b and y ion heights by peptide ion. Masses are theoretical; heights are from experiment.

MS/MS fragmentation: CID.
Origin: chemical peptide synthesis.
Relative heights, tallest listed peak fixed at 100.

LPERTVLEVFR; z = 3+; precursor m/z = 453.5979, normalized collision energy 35
175.119 2 y1
211.144 2 b2
322.187 5 y2
332.195 6 y5++
340.187 3 b3
348.706 15 b6++
405.248 10 b7++
421.256 12 y3
469.769 3 b8++
510.303 2 y8++
550.298 18 y4
574.825 17 y9++
597.336 1 b5
623.351 100 y10++
663.382 15 y5
696.404 10 b6
809.488 1 b7

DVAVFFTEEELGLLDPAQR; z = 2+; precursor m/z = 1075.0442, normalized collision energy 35
471.267 100 y4
586.294 61 y5
679.345 2 b6
699.378 29 y6
780.393 2 b7
812.462 26 y7
869.484 60 y8
882.944 2 y15++
909.435 5 b8
982.568 18 y9
1038.478 7 b9
1111.611 8 y10
1167.520 15 b10
1240.653 8 y11
1280.604 36 b11
1337.626 25 b12
1369.696 4 y12
1450.710 49 b13
1470.743 6 y13
1563.794 85 b14
1617.812 3 y14
1678.821 36 b15
1764.880 3 y15
1846.911 2 b17
1974.969 3 b18

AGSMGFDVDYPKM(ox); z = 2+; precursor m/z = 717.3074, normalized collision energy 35
294.148 8 y2
347.138 3 b4
391.201 100 y3
404.160 2 b5
515.731 2 y8++
551.228 5 b6
554.264 42 y4
609.762 11 y10++
634.784 1 b12++
653.278 10 y11++
666.255 11 b7
669.291 35 y5
681.789 3 y12++
765.324 14 b8
768.360 15 y6
880.351 34 b9
883.387 33 y7
1030.455 18 y8
1043.414 76 b10
1087.476 37 y9
1140.467 3 b11
1218.517 3 y10
1268.562 10 b12

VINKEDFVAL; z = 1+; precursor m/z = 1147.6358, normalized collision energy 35
455.298 3 b4
584.340 9 b5
699.367 16 b6
821.440 3 y7
846.436 25 b7
935.483 6 y8
945.504 100 b8
1016.541 66 b9